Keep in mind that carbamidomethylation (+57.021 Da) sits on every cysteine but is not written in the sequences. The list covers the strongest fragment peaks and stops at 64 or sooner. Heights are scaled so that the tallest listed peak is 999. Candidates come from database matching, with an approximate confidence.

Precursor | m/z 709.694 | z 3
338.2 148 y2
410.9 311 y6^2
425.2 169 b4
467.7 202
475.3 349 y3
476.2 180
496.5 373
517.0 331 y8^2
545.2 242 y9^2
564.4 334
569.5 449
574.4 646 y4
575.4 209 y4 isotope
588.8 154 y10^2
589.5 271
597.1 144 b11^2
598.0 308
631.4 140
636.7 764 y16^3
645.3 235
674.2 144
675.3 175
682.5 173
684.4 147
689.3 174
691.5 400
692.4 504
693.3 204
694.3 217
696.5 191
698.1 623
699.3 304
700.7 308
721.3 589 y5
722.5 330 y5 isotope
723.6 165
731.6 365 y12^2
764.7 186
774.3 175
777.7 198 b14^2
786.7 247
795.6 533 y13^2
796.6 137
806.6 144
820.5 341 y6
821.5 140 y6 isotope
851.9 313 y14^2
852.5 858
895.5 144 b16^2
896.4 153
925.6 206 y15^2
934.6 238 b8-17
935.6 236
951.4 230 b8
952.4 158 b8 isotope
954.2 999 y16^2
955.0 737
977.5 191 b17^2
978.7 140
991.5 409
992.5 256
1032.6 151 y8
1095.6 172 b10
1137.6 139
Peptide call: GYGFIQRESGPDVFVHYR (prob. 99%)
Formula: C98H139N27O27 | Monoisotopic mass: 2126.0334 Da | Bond coverage: 15 of 17

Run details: Sample conditions: organism: Azotobacter chroococcum; strain: NCIMB 8003; material: cells. Protease used: trypsin. The instrument in this experiment was Orbitrap Fusion; ions were fragmented by CID. Fragment tolerance: 0.5 m/z.